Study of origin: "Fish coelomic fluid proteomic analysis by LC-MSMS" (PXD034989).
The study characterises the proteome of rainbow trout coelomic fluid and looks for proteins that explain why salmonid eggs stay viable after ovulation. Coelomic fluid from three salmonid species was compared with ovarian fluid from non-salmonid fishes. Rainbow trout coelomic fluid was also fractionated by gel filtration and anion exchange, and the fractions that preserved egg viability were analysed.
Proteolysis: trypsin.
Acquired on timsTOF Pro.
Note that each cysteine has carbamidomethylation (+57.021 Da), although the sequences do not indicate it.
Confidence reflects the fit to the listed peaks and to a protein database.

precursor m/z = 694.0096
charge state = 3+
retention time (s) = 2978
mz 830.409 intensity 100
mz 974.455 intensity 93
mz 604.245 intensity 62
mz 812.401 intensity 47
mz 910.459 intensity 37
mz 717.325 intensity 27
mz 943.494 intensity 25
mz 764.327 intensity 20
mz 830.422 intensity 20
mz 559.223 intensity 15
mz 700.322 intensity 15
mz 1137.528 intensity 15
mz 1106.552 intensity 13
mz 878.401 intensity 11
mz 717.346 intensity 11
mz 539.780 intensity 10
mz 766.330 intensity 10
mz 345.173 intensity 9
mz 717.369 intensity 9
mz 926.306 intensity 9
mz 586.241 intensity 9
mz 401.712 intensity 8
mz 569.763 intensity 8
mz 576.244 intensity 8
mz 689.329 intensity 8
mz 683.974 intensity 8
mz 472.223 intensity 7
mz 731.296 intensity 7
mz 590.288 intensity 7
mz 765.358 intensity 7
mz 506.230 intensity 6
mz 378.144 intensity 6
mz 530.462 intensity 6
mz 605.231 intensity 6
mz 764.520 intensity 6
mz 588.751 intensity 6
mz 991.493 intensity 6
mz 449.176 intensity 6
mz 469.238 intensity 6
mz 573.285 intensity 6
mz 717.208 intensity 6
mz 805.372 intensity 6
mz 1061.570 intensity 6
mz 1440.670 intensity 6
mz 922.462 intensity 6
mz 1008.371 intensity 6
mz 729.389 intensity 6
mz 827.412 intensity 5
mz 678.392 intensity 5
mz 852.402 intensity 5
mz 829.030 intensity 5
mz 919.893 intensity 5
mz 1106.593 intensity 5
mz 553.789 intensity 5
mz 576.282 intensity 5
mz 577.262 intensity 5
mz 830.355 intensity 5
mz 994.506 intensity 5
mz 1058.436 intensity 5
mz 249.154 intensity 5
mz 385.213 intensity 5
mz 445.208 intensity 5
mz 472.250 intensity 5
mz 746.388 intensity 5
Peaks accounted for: 506.230: y4+; 764.327: y7+ +GNS; 974.455: y9+ +PL; 1137.528: y10+ +Y; 604.245: b5+; 717.325: b6+ +I; 830.422: b7+ +L; 943.494: b8+ +L; 472.250: b8++; 1106.552: b9+ +Y; 553.789: b9++; 345.173: y3-CH4SO+; 576.244: y5-NH3+; 700.322: y7-CH4SO+; 910.459: y9-CH4SO+; 449.176: b4-H2O+; 586.241: b5-H2O+; 812.401: b7-H2O+; 827.412: b15-H2O++; 469.238: internal PLGNS
Putative peptide: EHAEHILLYPLGNSPM(+15.99)DK [90%]
Modifications: oxidation on M16
Theoretical neutral mass: 2079.0095 Da
Precursor error: -1.2 ppm
Matched intensity: 52%